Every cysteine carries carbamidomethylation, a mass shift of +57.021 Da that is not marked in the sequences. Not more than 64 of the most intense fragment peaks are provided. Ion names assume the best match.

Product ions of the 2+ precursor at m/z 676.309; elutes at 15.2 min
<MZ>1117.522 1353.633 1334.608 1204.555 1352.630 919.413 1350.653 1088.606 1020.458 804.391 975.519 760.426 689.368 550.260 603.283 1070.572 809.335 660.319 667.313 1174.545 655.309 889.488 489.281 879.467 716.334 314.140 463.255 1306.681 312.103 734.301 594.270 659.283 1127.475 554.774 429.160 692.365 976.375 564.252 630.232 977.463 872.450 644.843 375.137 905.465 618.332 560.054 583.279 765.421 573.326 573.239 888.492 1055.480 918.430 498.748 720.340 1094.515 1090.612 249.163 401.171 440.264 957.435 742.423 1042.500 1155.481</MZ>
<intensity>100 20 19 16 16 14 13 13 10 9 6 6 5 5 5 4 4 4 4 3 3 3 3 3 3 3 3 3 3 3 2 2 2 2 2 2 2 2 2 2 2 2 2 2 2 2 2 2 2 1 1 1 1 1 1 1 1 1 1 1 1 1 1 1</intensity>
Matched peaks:
mz,ion
314.140,internal PTD
401.171,internal SPTD
489.281,y5
550.260,y11-18^2
594.270,y12-17^2
618.332,y6
667.313,prec-18^2
689.368,y7
734.301,b7
804.391,y8
919.413,y9
1020.458,y10
1117.522,y11
1204.555,y12
Interpretation: FSPTDDAEAATAR
Posterior probability: 99%
Chemical formula: C56H86N16O23; Intensity explained: 49%; Bonds covered: 8 of 12; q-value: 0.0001; Precursor neutral mass: 1350.603 Da; Order not shown by the fragments: A9-R13

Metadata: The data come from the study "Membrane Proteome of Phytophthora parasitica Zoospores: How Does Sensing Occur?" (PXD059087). Source species: Phytophthora nicotianae. Recorded for this sample: material: zoospore flagella membrane fraction; time: zoospore stage; medium: V8 liquid medium, then 2% water agar for 7 days, zoospores released in water; extract: membrane-enriched (Mem-PER), SDS-PAGE gel band in-gel tryptic digest. Digestion protease: trypsin. Spectra were acquired on timsTOF Pro.